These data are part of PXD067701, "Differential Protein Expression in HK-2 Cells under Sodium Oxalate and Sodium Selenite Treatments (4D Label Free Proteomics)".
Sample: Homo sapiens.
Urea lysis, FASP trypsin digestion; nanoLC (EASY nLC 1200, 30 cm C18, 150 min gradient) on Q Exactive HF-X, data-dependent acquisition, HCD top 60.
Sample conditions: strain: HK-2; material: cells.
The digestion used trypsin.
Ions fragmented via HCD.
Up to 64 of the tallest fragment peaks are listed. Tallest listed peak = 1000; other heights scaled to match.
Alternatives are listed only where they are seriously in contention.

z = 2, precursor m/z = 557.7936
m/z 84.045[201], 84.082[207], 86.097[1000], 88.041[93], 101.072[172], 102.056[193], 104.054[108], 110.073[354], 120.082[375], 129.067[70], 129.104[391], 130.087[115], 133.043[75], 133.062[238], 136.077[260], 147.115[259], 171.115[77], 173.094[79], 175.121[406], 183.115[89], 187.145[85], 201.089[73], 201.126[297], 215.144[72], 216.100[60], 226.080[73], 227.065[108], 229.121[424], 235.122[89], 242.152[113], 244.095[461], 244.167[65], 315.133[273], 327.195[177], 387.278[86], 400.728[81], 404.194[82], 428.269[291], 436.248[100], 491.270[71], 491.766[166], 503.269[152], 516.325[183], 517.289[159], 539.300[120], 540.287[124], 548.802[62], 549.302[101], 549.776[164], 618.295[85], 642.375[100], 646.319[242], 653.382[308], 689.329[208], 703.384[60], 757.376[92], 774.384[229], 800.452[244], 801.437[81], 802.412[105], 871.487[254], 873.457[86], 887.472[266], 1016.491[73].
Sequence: DQAFHELVR (98%)
Calculated monoisotopic mass: 1113.5567 Da | Precursor error: +14.3 ppm | Intensity explained: 47% | Bonds covered: 6 of 8 | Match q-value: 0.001 | Protein match: Ras-related protein R-Ras2 (RRAS2, P62070) | Measured neutral mass: 1113.573 Da | Peptide ends: one end was not made by the enzyme
What each peak is: 84.045 immonium E-H2O | 86.097 immonium L/I | 88.041 a1 | 101.072 immonium Q | 102.056 immonium E | 110.073 immonium H | 120.082 immonium F | 175.121 y1 | 216.100 a2 | 227.065 b2-NH3 | 244.095 b2 | 315.133 b3 | 327.195 y5^2+ | 387.278 y3 | 400.728 y6^2+ | 436.248 y7^2+ | 491.270 y8-H2O^2+ | 491.766 y8-NH3^2+ | 516.325 y4 | 653.382 y5 | 800.452 y6 | 871.487 y7